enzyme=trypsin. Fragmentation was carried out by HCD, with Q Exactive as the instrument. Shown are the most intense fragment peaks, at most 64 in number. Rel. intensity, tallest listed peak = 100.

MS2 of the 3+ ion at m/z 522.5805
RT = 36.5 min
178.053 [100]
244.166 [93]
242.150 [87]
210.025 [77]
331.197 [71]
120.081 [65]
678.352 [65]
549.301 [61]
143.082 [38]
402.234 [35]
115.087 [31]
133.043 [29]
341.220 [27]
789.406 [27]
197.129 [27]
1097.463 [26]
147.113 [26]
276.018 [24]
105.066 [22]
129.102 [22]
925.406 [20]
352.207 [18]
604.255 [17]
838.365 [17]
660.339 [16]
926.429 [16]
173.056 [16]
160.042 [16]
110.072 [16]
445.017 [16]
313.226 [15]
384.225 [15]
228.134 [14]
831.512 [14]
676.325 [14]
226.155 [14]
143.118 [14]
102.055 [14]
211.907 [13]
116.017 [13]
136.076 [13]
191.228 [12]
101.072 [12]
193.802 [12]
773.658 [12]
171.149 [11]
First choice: AAVVQGDSC[+57.0215]EFASPK - 99%
Mass error: +0.3 ppm | Share of listed intensity explained: 64% | Bonds covered: 12 of 14 | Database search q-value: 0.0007 | Neutral mass: 1564.720 Da | Peptide ends: one end was not made by the enzyme
Peak labels:
101.072 immonium Q
102.055 immonium E
115.087 a2
120.081 immonium F
129.102 y1-18
133.043 immonium C(cam)
143.082 b2
147.113 y1
173.056 internal GD
226.155 y2-18
228.134 internal VQ
242.150 b3
244.166 y2
313.226 a4
331.197 y3
341.220 b4
384.225 y4-18
402.234 y4
549.301 y5
604.255 y11-18^2+
660.339 y6-18
678.352 y6
838.365 y7
925.406 y8
1097.463 y10